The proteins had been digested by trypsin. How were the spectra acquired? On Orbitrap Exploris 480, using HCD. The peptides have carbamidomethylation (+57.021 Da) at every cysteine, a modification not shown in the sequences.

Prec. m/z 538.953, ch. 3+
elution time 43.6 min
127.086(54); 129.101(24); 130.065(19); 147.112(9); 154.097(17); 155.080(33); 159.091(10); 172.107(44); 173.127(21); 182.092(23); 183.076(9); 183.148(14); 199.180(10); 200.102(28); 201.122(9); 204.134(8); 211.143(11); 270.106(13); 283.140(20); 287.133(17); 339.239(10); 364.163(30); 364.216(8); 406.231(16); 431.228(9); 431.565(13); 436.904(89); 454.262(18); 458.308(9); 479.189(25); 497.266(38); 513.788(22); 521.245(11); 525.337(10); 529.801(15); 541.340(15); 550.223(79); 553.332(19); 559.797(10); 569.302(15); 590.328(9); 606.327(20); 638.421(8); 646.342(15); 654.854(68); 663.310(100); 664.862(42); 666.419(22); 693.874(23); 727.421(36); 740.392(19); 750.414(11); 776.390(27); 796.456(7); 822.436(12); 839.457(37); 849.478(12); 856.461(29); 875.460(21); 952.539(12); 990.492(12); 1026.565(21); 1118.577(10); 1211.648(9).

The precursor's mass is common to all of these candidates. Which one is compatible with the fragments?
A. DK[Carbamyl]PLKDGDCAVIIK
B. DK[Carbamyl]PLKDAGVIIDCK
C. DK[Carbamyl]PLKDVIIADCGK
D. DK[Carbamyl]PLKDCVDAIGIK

Option C: DK[Carbamyl]PLKDVIIADCGK. Matched b and y fragment ions: 10 for A, 11 for B, 18 for C and 10 for D.

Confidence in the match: 85%
Assigned peaks:
| m/z | ion |
|---|---|
| 147.112 | y1 |
| 204.134 | y2 |
| 364.163 | y3 |
| 479.189 | y4 |
| 550.223 | y5 |
| 663.310 | y6 |
| 776.390 | y7 |
| 875.460 | y8 |
| 990.492 | y9 |
| 1118.577 | y10 |
| 559.797 | y10++ |
| 664.862 | y12++ |
| 750.414 | y13++ |
| 287.133 | b2 |
| 497.266 | b4 |
| 740.392 | b6 |
| 839.457 | b7 |
| 952.539 | b8 |
| 129.101 | y1-H2O |
| 270.106 | b2-NH3 |
| 822.436 | b7-NH3 |
| 339.239 | PLK internal |
| 454.262 | PLKD internal |
| 553.332 | PLKDV internal |
| 666.419 | PLKDVI internal |